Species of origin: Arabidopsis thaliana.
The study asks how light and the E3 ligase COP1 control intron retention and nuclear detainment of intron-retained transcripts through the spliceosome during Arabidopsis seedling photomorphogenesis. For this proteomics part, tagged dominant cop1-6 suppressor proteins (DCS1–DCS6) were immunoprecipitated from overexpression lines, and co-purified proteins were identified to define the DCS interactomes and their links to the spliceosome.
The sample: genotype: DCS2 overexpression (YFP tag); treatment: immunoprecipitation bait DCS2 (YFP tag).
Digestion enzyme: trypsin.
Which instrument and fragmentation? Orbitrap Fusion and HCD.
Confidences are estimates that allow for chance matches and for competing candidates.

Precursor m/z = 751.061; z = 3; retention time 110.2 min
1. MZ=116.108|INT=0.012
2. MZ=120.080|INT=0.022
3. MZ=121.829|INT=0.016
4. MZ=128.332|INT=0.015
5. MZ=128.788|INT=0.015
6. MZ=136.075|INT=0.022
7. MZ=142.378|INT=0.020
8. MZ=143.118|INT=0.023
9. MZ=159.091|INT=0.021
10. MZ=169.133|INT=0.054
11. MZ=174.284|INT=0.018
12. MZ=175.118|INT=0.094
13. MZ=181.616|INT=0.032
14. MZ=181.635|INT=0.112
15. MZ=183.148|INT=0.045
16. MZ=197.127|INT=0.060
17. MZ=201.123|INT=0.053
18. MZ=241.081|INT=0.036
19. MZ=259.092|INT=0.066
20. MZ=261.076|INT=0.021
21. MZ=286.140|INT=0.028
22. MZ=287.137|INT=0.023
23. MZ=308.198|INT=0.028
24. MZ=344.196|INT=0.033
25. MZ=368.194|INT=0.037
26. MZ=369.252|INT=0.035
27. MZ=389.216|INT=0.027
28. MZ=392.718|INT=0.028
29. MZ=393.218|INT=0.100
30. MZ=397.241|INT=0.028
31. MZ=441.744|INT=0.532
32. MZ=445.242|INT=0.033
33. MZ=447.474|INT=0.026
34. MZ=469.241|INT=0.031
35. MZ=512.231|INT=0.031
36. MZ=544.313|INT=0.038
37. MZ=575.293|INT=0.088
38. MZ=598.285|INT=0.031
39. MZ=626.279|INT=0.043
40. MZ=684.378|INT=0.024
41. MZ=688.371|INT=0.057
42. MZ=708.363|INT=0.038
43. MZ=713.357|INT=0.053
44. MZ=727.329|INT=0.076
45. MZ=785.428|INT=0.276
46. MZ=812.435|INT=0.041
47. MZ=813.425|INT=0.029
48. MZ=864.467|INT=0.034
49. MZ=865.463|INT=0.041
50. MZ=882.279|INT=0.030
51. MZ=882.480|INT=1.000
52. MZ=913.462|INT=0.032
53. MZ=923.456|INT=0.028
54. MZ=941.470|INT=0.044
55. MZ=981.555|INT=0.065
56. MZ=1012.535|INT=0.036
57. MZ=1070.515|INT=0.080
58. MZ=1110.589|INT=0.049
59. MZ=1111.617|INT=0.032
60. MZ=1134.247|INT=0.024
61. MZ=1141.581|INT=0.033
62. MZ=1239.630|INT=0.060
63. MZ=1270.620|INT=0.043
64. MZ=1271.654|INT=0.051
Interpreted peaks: {"175.118": "y1", "389.216": "y3", "575.293": "y4", "688.371": "y5", "785.428": "y6", "393.218": "y6^2", "882.480": "y7", "441.744": "y7^2", "981.555": "y8", "1110.589": "y9", "1239.630": "y10", "201.123": "b2", "397.241": "b4", "544.313": "b5", "913.462": "b10", "1012.535": "b11", "1141.581": "b12", "1270.620": "b13", "864.467": "y7-H2O", "865.463": "y7-NH3", "684.378": "b7-H2O", "169.133": "int. PV-CO", "197.127": "int. PV", "241.081": "int. EE-H2O", "259.092": "int. EE", "286.140": "int. GVE", "308.198": "int. PPI", "344.196": "int. PVF", "445.242": "int. PVFT", "512.231": "int. PGVEE", "120.080": "imm. F", "159.091": "imm. W"}
First choice: LSPVFTGGPGVEEVPPIWVDR
Chance of being right: 99%
Stretches of unproven order: L1-S2, P3-V4, T6-G10, V19-D20